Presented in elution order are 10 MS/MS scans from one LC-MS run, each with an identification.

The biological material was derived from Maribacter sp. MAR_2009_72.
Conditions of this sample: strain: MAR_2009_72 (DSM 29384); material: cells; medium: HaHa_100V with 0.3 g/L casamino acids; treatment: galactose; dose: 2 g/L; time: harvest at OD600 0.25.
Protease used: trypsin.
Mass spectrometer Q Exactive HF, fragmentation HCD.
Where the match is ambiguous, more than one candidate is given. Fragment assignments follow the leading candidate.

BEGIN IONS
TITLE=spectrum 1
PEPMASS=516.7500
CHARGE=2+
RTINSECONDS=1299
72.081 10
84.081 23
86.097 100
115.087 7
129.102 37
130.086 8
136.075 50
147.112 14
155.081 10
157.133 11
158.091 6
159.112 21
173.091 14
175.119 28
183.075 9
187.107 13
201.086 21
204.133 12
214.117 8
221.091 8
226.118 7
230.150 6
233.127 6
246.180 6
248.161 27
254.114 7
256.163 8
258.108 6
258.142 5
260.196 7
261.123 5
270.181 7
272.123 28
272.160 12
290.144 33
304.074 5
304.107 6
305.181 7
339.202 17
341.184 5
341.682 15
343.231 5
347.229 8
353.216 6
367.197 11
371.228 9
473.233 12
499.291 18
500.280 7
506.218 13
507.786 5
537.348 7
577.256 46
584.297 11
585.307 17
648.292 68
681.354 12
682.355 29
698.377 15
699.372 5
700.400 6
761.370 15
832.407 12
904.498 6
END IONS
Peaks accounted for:
  175.119 y1 +R
  290.144 y2 +D
  506.218 y4 +TD
  577.256 y5 +A
  648.292 y6 +A
  761.370 y7 +L
  832.407 y8 +A
  201.086 b2 +EA
  272.123 b3 +A
  158.091 y1-NH3
  183.075 b2-H2O
  254.114 b3-H2O
  367.197 b4-H2O
  173.091 a2
  256.163 int AAL
  86.097 immonium L/I
Likeliest peptide: EAALAATDDR, 99%
Residues whose order the peaks leave open: E1-A2, T7-D8

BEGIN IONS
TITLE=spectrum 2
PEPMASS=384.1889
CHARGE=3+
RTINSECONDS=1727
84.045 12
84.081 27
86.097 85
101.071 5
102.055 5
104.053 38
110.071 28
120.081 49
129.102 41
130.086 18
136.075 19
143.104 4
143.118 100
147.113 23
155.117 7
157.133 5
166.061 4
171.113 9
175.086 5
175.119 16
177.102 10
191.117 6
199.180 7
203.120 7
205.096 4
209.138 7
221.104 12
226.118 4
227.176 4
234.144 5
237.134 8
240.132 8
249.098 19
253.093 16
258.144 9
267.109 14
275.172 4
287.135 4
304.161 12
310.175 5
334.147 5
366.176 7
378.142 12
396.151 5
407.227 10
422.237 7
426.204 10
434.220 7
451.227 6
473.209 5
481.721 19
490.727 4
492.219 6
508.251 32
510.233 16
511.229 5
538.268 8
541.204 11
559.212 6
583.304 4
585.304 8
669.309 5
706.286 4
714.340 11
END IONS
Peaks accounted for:
  147.113 y1 +K
  275.172 y2 +Q
  422.237 y3 +F
  585.304 y4 +Y
  714.340 y5 +E
  426.204 y6²⁺ +H
  490.727 y7²⁺ +E
  171.113 b2 +GI
  129.102 y1-H2O
  130.086 y1-NH3
  258.144 y2-NH3
  481.721 y7-H2O²⁺
  538.268 y8-H2O²⁺
  143.118 a2
  249.098 int EH-H2O
  267.109 int EH
  378.142 int EHE-H2O
  396.151 int EHE
  559.212 int EHEY
  84.045 immonium E-H2O
  84.081 immonium K-NH3
  86.097 immonium L/I
  101.071 immonium Q
  102.055 immonium E
  110.071 immonium H
  120.081 immonium F
  136.075 immonium Y
Likeliest peptide: GIEHEYFQK, 99%
Residues whose order the peaks leave open: G1-I2

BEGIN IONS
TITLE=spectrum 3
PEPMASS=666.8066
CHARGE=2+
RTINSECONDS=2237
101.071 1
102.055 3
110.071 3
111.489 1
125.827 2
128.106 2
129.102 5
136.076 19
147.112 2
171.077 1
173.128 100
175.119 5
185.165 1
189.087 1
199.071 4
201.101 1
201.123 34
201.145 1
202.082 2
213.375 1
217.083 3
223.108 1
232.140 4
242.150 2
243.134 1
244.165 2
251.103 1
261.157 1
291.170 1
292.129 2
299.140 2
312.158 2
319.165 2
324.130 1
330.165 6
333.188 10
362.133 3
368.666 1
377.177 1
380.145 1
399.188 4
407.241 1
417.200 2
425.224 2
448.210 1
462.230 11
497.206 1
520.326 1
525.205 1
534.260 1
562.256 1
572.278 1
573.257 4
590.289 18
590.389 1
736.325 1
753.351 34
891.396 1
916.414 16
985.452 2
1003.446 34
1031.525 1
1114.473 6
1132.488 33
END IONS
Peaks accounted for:
  175.119 y1 +R
  232.140 y2 +G
  333.188 y3 +T
  462.230 y4 +E
  590.289 y5 +Q
  753.351 y6 +Y
  377.177 y6²⁺
  916.414 y7 +Y
  1003.446 y8 +S
  1132.488 y9 +E
  201.123 b2 +SI
  330.165 b3 +E
  417.200 b4 +S
  572.278 y5-H2O
  573.257 y5-NH3
  736.325 y6-NH3
  368.666 y6-NH3²⁺
  1114.473 y9-H2O
  312.158 b3-H2O
  399.188 b4-H2O
  173.128 a2
  189.087 int ES-CO
  199.071 int ES-H2O
  217.083 int ES
  223.108 int SY-CO
  243.134 int IE
  251.103 int SY
  292.129 int YQ
  362.133 int ESY-H2O
  380.145 int ESY
  101.071 immonium Q
  102.055 immonium E
  136.076 immonium Y
Likeliest peptide: SIESYYQETGR, 99%
Residues whose order the peaks leave open: S1-I2

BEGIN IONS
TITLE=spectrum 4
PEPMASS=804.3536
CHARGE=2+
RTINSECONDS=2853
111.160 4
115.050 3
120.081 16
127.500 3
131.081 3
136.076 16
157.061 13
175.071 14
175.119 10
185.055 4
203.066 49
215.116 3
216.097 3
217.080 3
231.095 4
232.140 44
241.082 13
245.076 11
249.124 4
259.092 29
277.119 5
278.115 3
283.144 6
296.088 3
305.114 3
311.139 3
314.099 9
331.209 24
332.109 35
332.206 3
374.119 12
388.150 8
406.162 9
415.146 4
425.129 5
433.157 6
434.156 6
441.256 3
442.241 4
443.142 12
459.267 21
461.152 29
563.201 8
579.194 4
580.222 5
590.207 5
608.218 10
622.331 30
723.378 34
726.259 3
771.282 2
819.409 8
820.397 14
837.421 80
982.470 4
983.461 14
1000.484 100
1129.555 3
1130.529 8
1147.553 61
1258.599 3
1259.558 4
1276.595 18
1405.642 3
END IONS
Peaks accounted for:
  175.119 y1 +R
  232.140 y2 +G
  331.209 y3 +V
  459.267 y4 +Q
  622.331 y5 +Y
  723.378 y6 +T
  837.421 y7 +N
  1000.484 y8 +Y
  1147.553 y9 +F
  1276.595 y10 +E
  1405.642 y11 +E
  203.066 b2 +SD
  332.109 b3 +E
  461.152 b4 +E
  608.218 b5 +F
  771.282 b6 +Y
  215.116 y2-NH3
  441.256 y4-H2O
  442.241 y4-NH3
  819.409 y7-H2O
  820.397 y7-NH3
  982.470 y8-H2O
  983.461 y8-NH3
  1130.529 y9-NH3
  1259.558 y10-NH3
  185.055 b2-H2O
  314.099 b3-H2O
  443.142 b4-H2O
  590.207 b5-H2O
  175.071 a2
  433.157 a4
  580.222 a5
  216.097 int NT
  217.080 int DE-CO
  231.095 int EE-CO
  241.082 int EE-H2O
  245.076 int DE
  249.124 int EF-CO
  259.092 int EE
  277.119 int EF
  278.115 int YN
  283.144 int FY-CO
  311.139 int FY
  374.119 int DEE
  388.150 int EEF-H2O
  406.162 int EEF
  120.081 immonium F
  136.076 immonium Y
Likeliest peptide: SDEEFYNTYQVGR, 99%
Residues whose order the peaks leave open: S1-D2

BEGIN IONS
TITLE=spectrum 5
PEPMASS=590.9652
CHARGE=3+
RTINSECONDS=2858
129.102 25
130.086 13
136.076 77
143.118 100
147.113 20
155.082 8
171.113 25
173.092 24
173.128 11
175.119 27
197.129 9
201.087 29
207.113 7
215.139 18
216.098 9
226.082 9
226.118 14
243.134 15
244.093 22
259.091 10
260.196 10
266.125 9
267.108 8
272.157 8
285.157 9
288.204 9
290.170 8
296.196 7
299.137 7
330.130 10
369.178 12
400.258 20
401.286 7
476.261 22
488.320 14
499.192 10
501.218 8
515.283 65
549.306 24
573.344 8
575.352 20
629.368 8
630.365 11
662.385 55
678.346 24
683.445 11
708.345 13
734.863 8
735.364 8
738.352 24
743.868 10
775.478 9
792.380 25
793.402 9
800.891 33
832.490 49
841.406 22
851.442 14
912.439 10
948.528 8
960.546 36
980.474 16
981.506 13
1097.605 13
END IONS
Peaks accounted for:
  175.119 y1 +R
  288.204 y2 +I
  401.286 y3 +L
  488.320 y4 +S
  575.352 y5 +S
  662.385 y6 +S
  775.478 y7 +L
  832.490 y8 +G
  960.546 y9 +Q
  1097.605 y10 +H
  549.306 y10²⁺
  743.868 y13²⁺ +EME
  800.891 y14²⁺ +N
  171.113 b2 +GL
  285.157 b3 +N
  734.863 y13-H2O²⁺
  735.364 y13-NH3²⁺
  792.380 y14-NH3²⁺
  143.118 a2
  216.098 int NE-CO
  226.082 int NE-H2O
  244.093 int NE
  266.125 int HQ
  267.108 int EH
Likeliest peptide: GLNEMEHQGLSSSLIR, 99%
Residues whose order the peaks leave open: G1-L2, E4-E6

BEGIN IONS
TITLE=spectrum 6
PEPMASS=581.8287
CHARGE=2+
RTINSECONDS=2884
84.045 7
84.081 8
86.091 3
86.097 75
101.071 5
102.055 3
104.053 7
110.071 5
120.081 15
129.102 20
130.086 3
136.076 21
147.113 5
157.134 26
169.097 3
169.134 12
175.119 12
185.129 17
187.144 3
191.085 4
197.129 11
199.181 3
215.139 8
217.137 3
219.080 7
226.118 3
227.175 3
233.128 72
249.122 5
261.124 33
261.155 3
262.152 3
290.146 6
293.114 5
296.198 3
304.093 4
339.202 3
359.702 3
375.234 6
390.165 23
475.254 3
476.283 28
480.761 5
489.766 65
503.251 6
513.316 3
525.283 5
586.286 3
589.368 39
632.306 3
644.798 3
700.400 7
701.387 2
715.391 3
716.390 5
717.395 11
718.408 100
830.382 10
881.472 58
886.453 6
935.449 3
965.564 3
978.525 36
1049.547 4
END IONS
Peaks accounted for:
  175.119 y1 +R
  262.152 y2 +S
  375.234 y3 +I
  476.283 y4 +T
  589.368 y5 +L
  718.408 y6 +E
  881.472 y7 +Y
  978.525 y8 +P
  489.766 y8²⁺
  525.283 y9²⁺ +A
  185.129 b2 +IA
  700.400 y6-H2O
  701.387 y6-NH3
  480.761 y8-H2O²⁺
  157.134 a2
  169.097 int AP
  187.144 int LT-CO
  197.129 int LT-H2O
  215.139 int LT
  233.128 int PY-CO
  261.124 int PY
  293.114 int YE
  390.165 int PYE
  503.251 int PYEL
  84.045 immonium E-H2O
  86.097 immonium L/I
  102.055 immonium E
  136.076 immonium Y
Likeliest peptide: IAPYELTISR, 99%
Residues whose order the peaks leave open: none

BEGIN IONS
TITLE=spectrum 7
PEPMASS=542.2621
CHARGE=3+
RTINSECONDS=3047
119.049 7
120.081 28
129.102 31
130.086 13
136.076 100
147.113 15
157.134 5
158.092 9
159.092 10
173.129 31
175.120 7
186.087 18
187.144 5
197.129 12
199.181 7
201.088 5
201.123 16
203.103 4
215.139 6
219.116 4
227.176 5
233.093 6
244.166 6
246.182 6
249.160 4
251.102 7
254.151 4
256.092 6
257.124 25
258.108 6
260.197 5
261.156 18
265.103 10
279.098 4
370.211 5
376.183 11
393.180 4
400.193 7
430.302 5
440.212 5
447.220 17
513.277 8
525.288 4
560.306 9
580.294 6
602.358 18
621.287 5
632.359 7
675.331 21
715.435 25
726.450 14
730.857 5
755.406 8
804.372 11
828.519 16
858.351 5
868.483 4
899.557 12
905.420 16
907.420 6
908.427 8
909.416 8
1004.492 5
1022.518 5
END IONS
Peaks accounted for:
  147.113 y1 +K
  261.156 y3 +GG
  376.183 y4 +D
  447.220 y5 +A
  560.306 y6 +L
  675.331 y7 +D
  804.372 y8 +E
  905.420 y9 +T
  1004.492 y10 +V
  201.123 b2 +SL
  621.287 b6
  129.102 y1-H2O
  130.086 y1-NH3
  254.151 b3-H2O
  440.212 b5-H2O
  173.129 a2
  244.166 a3
  201.088 int AE
  258.108 int AEG
  136.076 immonium Y
Likeliest peptide: SLAEGYVTEDLADGGK, 99%
Residues whose order the peaks leave open: S1-L2, A3-Y6

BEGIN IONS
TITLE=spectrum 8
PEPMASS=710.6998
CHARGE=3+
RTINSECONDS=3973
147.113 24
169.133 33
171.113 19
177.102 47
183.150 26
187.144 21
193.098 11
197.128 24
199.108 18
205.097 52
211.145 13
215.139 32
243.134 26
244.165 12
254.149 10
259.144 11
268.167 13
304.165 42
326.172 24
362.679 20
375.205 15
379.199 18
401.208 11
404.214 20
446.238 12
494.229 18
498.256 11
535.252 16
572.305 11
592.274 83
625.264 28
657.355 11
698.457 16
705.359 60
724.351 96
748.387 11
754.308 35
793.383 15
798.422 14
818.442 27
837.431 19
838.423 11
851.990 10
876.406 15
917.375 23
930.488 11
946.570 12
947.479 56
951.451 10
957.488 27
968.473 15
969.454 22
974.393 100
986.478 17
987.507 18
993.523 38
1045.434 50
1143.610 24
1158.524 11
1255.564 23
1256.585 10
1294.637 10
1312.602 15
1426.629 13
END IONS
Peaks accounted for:
  147.113 y1 +K
  498.256 y4 +TYS
  724.351 y6 +PE
  362.679 y6²⁺
  837.431 y7 +I
  993.523 y9 +GV
  199.108 b2 +TP
  379.199 y3-H2O
  957.488 y17-H2O²⁺
  171.113 a2
Likeliest peptide: TPSSDFKNFLGVIPETYSK, 90%
Residues whose order the peaks leave open: T1-P2, S3-L10, G11-V12, P14-E15, T16-S18

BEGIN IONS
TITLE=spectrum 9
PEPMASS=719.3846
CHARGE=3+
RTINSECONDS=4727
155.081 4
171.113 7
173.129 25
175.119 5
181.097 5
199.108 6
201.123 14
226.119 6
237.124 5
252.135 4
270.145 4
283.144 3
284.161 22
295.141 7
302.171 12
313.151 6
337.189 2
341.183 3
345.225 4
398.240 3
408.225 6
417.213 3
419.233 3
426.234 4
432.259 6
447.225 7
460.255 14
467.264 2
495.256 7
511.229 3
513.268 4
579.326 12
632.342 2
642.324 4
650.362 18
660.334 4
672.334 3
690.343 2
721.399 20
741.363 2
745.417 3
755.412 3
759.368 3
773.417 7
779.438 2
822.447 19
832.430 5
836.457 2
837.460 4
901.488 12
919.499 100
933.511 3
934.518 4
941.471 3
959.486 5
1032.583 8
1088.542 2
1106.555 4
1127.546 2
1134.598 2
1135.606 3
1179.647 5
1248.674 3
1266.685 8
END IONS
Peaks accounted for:
  175.119 y1 +R
  345.225 y3 +GL
  432.259 y4 +S
  579.326 y5 +F
  650.362 y6 +A
  721.399 y7 +A
  822.447 y8 +T
  919.499 y9 +P
  460.255 y9²⁺
  1032.583 y10 +L
  1179.647 y11 +F
  1266.685 y12 +S
  201.123 b2 +SL
  302.171 b3 +T
  690.343 b7
  901.488 y9-H2O
  1248.674 y12-H2O
  837.460 y17-H2O²⁺
  284.161 b3-H2O
  447.225 b4-H2O
  672.334 b7-H2O
  759.368 b8-H2O
  959.486 b10-H2O
  1106.555 b11-H2O
  173.129 a2
  155.081 int PG
  171.113 int GL
  181.097 int PT-H2O
  199.108 int PT
  226.119 int PGA
  252.135 int PTA-H2O
  270.145 int PTA
  313.151 int PGAS
  341.183 int PTAA
  426.234 int PGASL
  513.268 int PGASLS
Likeliest peptide: SLTYPGASLSFLPTAAFSGLR, 99%
Residues whose order the peaks leave open: S1-L2, Y4-A7, S8-L9, G19-L20

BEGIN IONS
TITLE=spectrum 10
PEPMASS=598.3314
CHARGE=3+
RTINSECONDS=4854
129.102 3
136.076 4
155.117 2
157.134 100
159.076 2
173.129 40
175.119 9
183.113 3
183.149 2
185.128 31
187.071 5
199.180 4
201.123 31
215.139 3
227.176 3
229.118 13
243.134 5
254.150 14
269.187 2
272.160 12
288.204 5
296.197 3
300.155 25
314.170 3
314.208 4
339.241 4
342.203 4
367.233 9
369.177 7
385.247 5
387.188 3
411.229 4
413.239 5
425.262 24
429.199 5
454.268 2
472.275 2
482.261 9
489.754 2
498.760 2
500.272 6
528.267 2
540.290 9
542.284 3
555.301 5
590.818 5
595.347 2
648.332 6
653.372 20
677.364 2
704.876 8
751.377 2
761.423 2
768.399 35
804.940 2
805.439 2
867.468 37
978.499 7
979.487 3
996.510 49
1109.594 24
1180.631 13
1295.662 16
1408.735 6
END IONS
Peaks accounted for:
  175.119 y1 +R
  288.204 y2 +L
  425.262 y3 +H
  540.290 y4 +D
  653.372 y5 +L
  768.399 y6 +D
  867.468 y7 +V
  996.510 y8 +E
  498.760 y8²⁺
  1109.594 y9 +L
  555.301 y9²⁺
  1180.631 y10 +A
  590.818 y10²⁺
  1295.662 y11 +D
  648.332 y11²⁺
  1408.735 y12 +L
  704.876 y12²⁺
  761.423 y13²⁺ +I
  804.940 y14²⁺ +S
  185.128 b2 +AI
  272.160 b3 +S
  385.247 b4 +I
  751.377 y6-NH3
  978.499 y8-H2O
  979.487 y8-NH3
  489.754 y8-H2O²⁺
  254.150 b3-H2O
  367.233 b4-H2O
  595.347 b6-H2O
  157.134 a2
  159.076 int DA-CO
  173.129 int IS-CO
  183.113 int IS-H2O
  187.071 int DA
  199.180 int IL-CO
  201.123 int IS
  215.139 int LE-CO
  227.176 int IL
  229.118 int LD
  243.134 int LE
  296.197 int ISI-H2O
  300.155 int LDA
  314.170 int ALE
  314.208 int ISI
  342.203 int ILD
  413.239 int ILDA
  429.199 int DALE
  805.439 y14²⁺ 13C
Likeliest peptide: AISILDALEVDLDHLR, 99%
Residues whose order the peaks leave open: A1-I2